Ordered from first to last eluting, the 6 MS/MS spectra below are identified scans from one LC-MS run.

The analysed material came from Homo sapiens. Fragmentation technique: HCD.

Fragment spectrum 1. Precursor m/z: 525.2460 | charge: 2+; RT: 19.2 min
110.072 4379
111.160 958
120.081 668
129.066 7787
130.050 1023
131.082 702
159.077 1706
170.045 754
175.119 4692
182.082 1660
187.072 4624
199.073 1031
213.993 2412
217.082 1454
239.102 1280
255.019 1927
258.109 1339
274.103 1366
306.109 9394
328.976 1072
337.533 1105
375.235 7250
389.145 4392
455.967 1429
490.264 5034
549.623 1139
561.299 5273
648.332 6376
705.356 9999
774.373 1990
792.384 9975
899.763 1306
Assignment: AGESGSADTVR
Estimated probability: 0.99
Chemical formula: C40H68N14O19
Monoisotopic mass: 1048.4785 Da
Protein's organism: Homo sapiens
What each peak is: b2 (129.066); int. SA-28 (131.082); int. SA (159.077); y1 (175.119); int. GE (187.072); int. ES-18 (199.073); int. ES (217.082); b3 (258.109); int. GES (274.103); y3 (375.235); y4 (490.264); y5 (561.299); y6 (648.332); y7 (705.356); y8-18 (774.373); y8 (792.384)

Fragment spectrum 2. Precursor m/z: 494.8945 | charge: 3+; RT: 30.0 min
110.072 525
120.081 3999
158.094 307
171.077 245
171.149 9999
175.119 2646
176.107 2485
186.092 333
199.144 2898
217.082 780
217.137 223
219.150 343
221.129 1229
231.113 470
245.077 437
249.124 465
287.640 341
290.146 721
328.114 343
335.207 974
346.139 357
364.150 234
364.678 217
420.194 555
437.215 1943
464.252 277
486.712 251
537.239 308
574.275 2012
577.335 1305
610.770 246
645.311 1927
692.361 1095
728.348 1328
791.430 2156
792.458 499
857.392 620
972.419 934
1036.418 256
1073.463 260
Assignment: VVFTDEM[+15.9949]AHFDR
Estimated probability: 0.99
Chemical formula: C65H95N17O21S
Monoisotopic mass: 1481.6609 Da
Protein's organism: Homo sapiens
What each peak is: Imm-H (110.072); Imm-F (120.081); y1-17 (158.094); a2 (171.149); y1 (175.119); b2 (199.144); int. TD (217.082); int. FT-28 (221.129); int. FT-18 (231.113); int. DE (245.077); int. FT (249.124); y4^2+ (287.640); y2 (290.146); int. FTD-18 (346.139); int. FTD (364.150); y3 (437.215); y4 (574.275); y5 (645.311); y6-64 (728.348); y7-64 (857.392); y8-64 (972.419); y8 (1036.418); y9-64 (1073.463)

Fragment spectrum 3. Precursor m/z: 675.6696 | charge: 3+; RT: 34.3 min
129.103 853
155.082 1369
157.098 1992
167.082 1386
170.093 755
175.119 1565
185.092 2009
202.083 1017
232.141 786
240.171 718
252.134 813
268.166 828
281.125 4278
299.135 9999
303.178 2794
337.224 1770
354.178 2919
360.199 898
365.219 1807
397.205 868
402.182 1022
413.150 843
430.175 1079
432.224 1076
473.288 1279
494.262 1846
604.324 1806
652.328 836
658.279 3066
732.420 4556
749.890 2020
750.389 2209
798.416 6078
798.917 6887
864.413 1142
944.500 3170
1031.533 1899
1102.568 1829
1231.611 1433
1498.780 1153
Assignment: PSNMPPGIEASPDKMLQGR
Estimated probability: 0.99
Chemical formula: C85H141N25O28S2
Monoisotopic mass: 2023.9819 Da
Protein's organism: Homo sapiens
What each peak is: int. PG (155.082); a2 (157.098); b2-18 (167.082); y1 (175.119); b2 (185.092); int. SN (202.083); y2 (232.141); int. PPG (252.134); int. PGI (268.166); b3-18 (281.125); b3 (299.135); y3 (360.199); int. PPGI (365.219); a4 (402.182); b4-17 (413.150); b4 (430.175); y4 (473.288); int. PPGIE (494.262); y5 (604.324); y6 (732.420); y14^2+ (749.890); y14^2+ isotope (750.389); y15^2+ (798.416); y15^2+ isotope (798.917); y8 (944.500); y9 (1031.533); y10 (1102.568); y11 (1231.611); y14 (1498.780)

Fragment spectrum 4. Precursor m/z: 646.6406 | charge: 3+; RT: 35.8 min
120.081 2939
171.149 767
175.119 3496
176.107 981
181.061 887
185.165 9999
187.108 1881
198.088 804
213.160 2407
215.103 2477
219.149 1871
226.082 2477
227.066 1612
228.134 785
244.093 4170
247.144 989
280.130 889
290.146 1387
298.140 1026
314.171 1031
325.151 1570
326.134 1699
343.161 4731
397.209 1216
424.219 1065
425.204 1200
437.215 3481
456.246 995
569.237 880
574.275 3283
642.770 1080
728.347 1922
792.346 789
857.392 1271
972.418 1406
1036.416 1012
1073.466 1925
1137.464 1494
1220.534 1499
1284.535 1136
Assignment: LVQDVVFTDEM[+15.9949]AHFDR
Estimated probability: 0.99
Chemical formula: C85H128N22O28S
Monoisotopic mass: 1936.8989 Da
Protein's organism: Homo sapiens
What each peak is: Imm-F (120.081); y1 (175.119); a2 (185.165); int. DV-28 (187.108); b2 (213.160); int. DV (215.103); int. VF-28 (219.149); int. VQ (228.134); int. QD (244.093); int. VF (247.144); y2 (290.146); int. DVV (314.171); int. VQD (343.161); y3 (437.215); b4 (456.246); y9^2+ (569.237); y4 (574.275); y10^2+ (642.770); y6-64 (728.347); y6 (792.346); y7-64 (857.392); y8-64 (972.418); y8 (1036.416); y9-64 (1073.466); y9 (1137.464); y10-64 (1220.534); y10 (1284.535)

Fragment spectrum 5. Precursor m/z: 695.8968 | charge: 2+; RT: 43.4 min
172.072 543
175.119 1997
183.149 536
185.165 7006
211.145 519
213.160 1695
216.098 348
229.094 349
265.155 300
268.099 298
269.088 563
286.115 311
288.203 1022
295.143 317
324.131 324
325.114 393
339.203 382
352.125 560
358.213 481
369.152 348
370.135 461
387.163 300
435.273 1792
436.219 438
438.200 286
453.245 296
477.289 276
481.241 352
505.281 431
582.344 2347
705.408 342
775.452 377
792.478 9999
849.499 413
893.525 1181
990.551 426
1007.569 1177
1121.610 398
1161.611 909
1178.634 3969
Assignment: LVGNNTPIFFIR
Estimated probability: 0.99
Chemical formula: C66H103N17O16
Monoisotopic mass: 1389.7769 Da
Protein's organism: Homo sapiens
What each peak is: int. GN (172.072); y1 (175.119); int. PI-28 (183.149); a2 (185.165); int. PI (211.145); b2 (213.160); int. NT (216.098); int. NN (229.094); int. GNN (286.115); y2 (288.203); int. FF (295.143); int. PIF (358.213); int. GNNT (387.163); y3 (435.273); b5-17 (481.241); int. PIFF (505.281); y4 (582.344); y6-17 (775.452); y6 (792.478); y7 (893.525); y8-17 (990.551); y8 (1007.569); y9 (1121.610); y10-17 (1161.611); y10 (1178.634)

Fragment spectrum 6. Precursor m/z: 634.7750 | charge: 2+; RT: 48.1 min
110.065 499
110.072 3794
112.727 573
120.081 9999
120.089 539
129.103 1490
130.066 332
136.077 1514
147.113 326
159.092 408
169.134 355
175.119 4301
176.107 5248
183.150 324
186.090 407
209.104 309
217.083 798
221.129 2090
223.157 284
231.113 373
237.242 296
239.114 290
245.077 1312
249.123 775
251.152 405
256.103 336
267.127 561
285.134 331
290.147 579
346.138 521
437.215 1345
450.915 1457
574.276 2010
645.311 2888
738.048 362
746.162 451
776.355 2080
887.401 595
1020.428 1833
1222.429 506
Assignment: FTDEMAHFDR
Estimated probability: 0.99
Chemical formula: C55H77N15O18S
Monoisotopic mass: 1267.5292 Da
Protein's organism: Homo sapiens
What each peak is: Imm-H (110.072); Imm-F (120.081); y1 (175.119); int. AH (209.104); int. TD (217.083); a2 (221.129); b2-18 (231.113); int. DE (245.077); b2 (249.123); int. HF (285.134); y2 (290.147); b3-18 (346.138); y3 (437.215); y4 (574.276); y5 (645.311); y6 (776.355); y8 (1020.428)